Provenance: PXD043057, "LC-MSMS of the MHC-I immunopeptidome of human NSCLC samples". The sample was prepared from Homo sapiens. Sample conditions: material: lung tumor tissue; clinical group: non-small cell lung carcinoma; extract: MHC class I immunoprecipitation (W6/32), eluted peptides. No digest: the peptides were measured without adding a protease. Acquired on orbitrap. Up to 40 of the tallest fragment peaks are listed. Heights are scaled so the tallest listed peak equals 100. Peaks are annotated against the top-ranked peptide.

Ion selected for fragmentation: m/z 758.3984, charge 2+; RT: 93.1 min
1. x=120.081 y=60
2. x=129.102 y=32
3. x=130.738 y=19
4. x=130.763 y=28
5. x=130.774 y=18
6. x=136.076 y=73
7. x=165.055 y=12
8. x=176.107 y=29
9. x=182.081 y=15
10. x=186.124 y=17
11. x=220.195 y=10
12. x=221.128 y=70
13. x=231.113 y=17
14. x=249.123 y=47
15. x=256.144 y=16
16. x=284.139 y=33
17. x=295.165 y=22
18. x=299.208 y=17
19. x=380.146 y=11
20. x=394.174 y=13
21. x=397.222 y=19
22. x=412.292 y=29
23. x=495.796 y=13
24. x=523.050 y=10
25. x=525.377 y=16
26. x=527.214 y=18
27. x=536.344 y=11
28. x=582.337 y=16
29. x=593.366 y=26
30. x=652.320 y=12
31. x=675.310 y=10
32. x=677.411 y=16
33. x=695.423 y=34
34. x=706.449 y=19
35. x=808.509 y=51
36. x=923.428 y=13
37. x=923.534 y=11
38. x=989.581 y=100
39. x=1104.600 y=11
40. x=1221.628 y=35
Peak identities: y8 at 989.581, immonium Y at 136.076, a2 at 221.128, immonium F at 120.081, b2 at 249.123, b10 at 1221.628, PWIGKL internal at 695.423, PW internal at 284.139, IGKL internal at 412.292, y5 at 593.366, y2 at 295.165, PWI internal at 397.222, y6 at 706.449, b4 at 527.214, GK internal at 186.124, IGK internal at 299.208, b2-H2O at 231.113, PW-CO internal at 256.144, PWIGK internal at 582.337, y1 at 182.081, b3-H2O at 394.174, b7 at 923.428, TYD internal at 380.146, y9 at 1104.600, y4 at 536.344
Proposed peptide: FTYDPWIGKLLY
Reliability: almost certain
Close rivals: -
Modified residues: none
Molecular formula: C77H106N14O18
Precursor error: +0.9 ppm
Explained intensity: 72%
Backbone bonds with an ion: 8 of 11
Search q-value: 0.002
Taxon: Homo sapiens